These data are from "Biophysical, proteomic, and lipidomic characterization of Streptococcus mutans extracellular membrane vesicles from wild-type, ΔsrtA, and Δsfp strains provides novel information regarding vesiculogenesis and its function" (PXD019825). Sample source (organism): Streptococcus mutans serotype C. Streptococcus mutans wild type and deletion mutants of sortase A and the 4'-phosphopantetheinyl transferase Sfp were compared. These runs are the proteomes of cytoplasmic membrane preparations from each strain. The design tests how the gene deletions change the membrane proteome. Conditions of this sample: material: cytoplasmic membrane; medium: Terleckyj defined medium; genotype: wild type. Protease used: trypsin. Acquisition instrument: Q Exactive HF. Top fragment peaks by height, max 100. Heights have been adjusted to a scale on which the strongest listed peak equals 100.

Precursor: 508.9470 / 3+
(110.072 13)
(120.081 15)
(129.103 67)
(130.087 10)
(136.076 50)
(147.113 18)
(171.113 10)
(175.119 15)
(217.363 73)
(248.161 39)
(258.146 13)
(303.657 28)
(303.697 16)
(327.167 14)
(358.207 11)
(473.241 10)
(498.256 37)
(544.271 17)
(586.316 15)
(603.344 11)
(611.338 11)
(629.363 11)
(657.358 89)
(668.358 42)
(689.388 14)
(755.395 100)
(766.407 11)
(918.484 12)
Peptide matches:
* TGKADIAISGLSYTK, almost certain, 99%
Precursor mass error: -0.2 ppm
Share of listed intensity explained: 69%
Protein match: Transporter substrate-binding domain-containing protein (IGS65_004040, A0AAX1K640)
Protein positions: 98-112
Taxon: Streptococcus mutans
Matched peaks: 129.103 is y1-H2O, 130.087 is y1-NH3, 136.076 is imm. Y, 147.113 is y1, 171.113 is int GL, 248.161 is y2, 258.146 is int ISG, 358.207 is b4, 473.241 is b5, 498.256 is y4, 586.316 is b6, 611.338 is y5, 629.363 is a7, 657.358 is b7, 668.358 is y6, 755.395 is y7